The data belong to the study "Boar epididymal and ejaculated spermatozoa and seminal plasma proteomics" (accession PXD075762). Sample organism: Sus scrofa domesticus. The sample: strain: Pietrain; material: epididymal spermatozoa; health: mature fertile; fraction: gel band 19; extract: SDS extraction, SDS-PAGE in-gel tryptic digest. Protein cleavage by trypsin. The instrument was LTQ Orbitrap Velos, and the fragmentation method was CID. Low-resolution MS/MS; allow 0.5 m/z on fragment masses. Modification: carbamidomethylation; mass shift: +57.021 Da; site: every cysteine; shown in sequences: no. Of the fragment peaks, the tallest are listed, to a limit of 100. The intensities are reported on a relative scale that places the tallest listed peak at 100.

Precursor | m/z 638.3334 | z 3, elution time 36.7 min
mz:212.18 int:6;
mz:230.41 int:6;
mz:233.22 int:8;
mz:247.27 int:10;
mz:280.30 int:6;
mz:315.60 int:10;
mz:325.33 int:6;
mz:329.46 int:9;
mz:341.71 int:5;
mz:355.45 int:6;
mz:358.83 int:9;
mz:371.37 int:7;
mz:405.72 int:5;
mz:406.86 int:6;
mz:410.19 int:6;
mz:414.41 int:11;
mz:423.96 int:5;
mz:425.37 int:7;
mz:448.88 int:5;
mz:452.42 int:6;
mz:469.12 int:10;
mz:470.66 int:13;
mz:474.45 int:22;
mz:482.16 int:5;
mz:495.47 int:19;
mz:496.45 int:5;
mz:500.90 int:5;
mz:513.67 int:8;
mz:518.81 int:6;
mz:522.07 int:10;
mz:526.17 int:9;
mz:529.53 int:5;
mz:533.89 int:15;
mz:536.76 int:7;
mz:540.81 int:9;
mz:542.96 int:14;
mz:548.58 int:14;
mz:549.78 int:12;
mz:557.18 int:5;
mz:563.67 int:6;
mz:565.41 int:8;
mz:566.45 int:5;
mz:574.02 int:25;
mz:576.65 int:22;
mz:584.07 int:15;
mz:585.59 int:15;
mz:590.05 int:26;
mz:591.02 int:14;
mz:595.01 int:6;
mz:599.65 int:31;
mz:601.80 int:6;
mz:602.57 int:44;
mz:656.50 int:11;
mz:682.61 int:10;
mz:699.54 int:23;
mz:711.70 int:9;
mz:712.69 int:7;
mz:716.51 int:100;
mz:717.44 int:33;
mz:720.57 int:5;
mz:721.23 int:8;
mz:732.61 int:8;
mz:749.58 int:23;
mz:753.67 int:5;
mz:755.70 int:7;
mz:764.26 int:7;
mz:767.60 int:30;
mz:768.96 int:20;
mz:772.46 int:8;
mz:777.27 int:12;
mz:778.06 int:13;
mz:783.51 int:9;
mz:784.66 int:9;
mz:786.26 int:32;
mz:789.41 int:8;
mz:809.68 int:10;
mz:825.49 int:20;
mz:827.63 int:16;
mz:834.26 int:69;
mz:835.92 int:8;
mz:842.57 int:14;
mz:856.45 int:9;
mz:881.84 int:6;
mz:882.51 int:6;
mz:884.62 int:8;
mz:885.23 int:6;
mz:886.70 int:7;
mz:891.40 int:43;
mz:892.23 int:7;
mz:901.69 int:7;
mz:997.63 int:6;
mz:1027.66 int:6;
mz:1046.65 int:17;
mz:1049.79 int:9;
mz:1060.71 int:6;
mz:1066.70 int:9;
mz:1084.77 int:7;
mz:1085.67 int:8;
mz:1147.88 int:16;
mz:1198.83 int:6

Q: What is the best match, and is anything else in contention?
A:
* AGTITSHVPYGINQKVNN: 0.99

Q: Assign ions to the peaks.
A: 247.27 = y2; 474.45 = y4; 602.57 = y5; 716.51 = y6; 358.83 = y6++; 886.70 = y8; 1049.79 = y9; 574.02 = y10++; 786.26 = y14++; 842.57 = y15++; 230.41 = b3; 767.60 = b8; 1027.66 = b10; 1084.77 = b11; 542.96 = b11++; 599.65 = b12++; 656.50 = b13++; 720.57 = b14++; 834.26 = b16++; 891.40 = b17++; 699.54 = y6-NH3; 212.18 = b3-H2O; 325.33 = b4-H2O; 749.58 = b8-H2O; 1066.70 = b11-H2O; 533.89 = b11-H2O++; 711.70 = b14-H2O++; 717.44 = y6 13C

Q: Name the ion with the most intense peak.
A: The peak at m/z 716.51 comes from y6, that is, the last 6 residues (NQKVNN), charge 1+.

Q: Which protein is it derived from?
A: Cytosolic 5'-nucleotidase 1B (LOC100516797, A0A4X1U7R5), residues 614 to 631 (not unique: other genes encoding it, 4).